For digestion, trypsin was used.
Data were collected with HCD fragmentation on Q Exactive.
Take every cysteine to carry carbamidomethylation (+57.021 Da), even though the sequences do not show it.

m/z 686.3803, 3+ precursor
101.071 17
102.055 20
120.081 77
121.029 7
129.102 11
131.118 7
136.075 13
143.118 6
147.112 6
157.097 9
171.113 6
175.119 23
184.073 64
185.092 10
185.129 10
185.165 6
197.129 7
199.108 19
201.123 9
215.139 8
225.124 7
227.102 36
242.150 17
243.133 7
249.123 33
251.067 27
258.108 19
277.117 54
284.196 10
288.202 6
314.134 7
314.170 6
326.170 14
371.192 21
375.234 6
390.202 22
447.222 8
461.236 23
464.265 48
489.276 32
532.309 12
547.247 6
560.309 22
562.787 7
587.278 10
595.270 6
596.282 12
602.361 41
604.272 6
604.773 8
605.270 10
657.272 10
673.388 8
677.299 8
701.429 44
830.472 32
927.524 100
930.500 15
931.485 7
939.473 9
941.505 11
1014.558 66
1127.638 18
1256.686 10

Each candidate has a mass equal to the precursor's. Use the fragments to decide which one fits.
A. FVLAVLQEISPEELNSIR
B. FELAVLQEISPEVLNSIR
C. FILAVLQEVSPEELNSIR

FELAVLQEISPEVLNSIR, candidate B. The number of matched b and y ions is 5 for A, 18 for B and 5 for C.

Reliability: confident
Interpreted peaks: 101.071 -> Imm-Q, 102.055 -> Imm-E, 120.081 -> Imm-F, 143.118 -> internal-AV-CO, 157.097 -> internal-SP-CO, 171.113 -> internal-AV, 175.119 -> y1, 185.092 -> internal-SP, 185.129 -> internal-LA, 199.108 -> internal-PE-CO, 201.123 -> internal-IS, 215.139 -> internal-EL-CO, 225.124 -> internal-EL-H2O, 227.102 -> internal-PE, 242.150 -> internal-LQ, 243.133 -> internal-EL, 249.123 -> a2, 258.108 -> internal-QE, 277.117 -> b2, 284.196 -> internal-LAV, 288.202 -> y2, 314.134 -> internal-SPE, 314.170 -> internal-ELA, 326.170 -> internal-PEV, 371.192 -> internal-LQE, 375.234 -> y3, 390.202 -> b3, 461.236 -> b4, 464.265 -> y8^2+, 489.276 -> y4, 532.309 -> a5, 560.309 -> b5, 602.361 -> y5, 673.388 -> b6, 701.429 -> y6, 830.472 -> y7, 927.524 -> y8, 930.500 -> b8, 1014.558 -> y9, 1127.638 -> y10, 1256.686 -> y11